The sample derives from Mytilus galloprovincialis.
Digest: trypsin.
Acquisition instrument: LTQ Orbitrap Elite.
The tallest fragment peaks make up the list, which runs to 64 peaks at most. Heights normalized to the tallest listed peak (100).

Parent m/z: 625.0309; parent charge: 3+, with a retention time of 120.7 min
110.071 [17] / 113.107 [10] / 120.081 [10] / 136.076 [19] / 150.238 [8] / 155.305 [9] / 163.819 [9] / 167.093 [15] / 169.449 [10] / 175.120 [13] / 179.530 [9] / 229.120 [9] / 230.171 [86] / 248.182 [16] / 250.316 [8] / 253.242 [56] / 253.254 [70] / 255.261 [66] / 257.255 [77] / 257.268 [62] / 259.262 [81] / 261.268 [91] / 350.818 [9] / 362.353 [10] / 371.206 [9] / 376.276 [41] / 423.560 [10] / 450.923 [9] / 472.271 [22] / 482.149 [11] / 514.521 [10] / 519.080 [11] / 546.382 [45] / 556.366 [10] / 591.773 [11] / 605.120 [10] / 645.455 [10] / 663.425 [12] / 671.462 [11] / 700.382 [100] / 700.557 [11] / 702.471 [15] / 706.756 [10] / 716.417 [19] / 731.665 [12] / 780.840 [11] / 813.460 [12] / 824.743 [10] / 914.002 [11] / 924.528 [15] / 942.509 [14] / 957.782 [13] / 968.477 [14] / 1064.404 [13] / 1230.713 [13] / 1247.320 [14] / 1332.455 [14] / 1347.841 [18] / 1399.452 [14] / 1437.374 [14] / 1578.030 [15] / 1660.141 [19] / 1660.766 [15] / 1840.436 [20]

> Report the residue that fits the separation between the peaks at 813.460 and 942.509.
The gap amounts to 129.049; the matching residue is glutamate (E) at residue mass 129.043.

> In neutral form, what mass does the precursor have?
Evaluating 3 × (m/z − 1.00728) gives 1872.071 Da.

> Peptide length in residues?
Number of residues: 14.

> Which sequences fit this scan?
[TMT6plex]-NAGLDIETQGVGIK[TMT6plex]
Estimated probability: 99%

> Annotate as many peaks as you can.
b5 (700.382), whole tag (230.171), y3 (546.382), y1 (376.276), b3 (472.271), y5 (702.471), b7 (942.509), b6 (813.460), y4 (645.455)

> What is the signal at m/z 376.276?
m/z 376.276: y1, the last residue (K), charge 1+.